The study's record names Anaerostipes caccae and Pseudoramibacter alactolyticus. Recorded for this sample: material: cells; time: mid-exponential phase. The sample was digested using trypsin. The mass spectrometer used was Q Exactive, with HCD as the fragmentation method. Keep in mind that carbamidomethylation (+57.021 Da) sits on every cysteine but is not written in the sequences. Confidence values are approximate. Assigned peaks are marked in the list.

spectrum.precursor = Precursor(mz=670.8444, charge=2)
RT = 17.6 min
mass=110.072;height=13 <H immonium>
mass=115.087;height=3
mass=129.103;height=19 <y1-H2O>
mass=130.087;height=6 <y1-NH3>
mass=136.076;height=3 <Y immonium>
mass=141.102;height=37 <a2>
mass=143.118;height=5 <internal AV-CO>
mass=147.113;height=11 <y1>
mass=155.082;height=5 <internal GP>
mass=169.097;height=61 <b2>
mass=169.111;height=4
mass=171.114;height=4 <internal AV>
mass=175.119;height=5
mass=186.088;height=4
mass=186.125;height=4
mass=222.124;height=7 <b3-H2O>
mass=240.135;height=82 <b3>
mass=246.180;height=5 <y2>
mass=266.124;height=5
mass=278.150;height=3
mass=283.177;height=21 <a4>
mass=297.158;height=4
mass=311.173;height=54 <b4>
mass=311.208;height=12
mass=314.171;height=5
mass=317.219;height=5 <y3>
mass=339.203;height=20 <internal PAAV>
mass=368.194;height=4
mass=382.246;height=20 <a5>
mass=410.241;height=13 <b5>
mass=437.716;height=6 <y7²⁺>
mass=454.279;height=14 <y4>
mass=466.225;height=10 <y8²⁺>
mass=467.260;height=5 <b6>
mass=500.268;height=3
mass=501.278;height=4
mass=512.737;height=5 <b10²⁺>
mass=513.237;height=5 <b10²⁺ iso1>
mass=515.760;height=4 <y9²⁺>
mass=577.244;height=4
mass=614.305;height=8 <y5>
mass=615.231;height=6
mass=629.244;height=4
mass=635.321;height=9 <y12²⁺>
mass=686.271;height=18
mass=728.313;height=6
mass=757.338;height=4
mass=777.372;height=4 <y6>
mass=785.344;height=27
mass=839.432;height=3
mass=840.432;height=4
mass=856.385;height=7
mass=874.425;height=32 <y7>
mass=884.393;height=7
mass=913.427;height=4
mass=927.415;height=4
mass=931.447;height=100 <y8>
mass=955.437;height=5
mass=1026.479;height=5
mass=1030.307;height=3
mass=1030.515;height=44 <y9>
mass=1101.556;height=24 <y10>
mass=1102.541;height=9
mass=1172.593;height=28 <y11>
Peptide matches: {"APAAVGPYCHAVK": "99%"}
Molecular formula: C60H93N17O16S; Precursor error: +2.7 ppm; Intensity explained: 79%; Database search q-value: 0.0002; Protein: Endoribonuclease L-PSP (ANACAC_01031, B0MBL0); Location: 40-52; Taxon: Anaerostipes caccae; Residues the ladder does not order: none